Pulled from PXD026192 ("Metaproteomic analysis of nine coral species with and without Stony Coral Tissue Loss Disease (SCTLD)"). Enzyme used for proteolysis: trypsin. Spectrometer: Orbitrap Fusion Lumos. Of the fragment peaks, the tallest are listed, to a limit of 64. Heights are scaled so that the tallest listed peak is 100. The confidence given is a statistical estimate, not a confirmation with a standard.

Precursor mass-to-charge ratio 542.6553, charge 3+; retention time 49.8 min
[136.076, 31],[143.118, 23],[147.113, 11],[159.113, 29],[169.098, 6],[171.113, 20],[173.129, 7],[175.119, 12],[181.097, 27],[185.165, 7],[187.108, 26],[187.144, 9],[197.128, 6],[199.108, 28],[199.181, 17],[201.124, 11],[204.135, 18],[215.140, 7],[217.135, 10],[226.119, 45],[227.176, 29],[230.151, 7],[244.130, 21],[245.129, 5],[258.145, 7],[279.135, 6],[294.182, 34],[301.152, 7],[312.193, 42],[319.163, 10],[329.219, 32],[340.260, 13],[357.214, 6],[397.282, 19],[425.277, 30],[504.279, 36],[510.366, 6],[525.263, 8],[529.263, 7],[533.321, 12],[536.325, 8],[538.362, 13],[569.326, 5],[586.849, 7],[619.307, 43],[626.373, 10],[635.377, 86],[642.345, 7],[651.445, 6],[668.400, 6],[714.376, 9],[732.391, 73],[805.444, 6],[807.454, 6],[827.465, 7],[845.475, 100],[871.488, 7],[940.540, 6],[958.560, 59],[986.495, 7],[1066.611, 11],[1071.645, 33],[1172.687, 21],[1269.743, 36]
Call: unassigned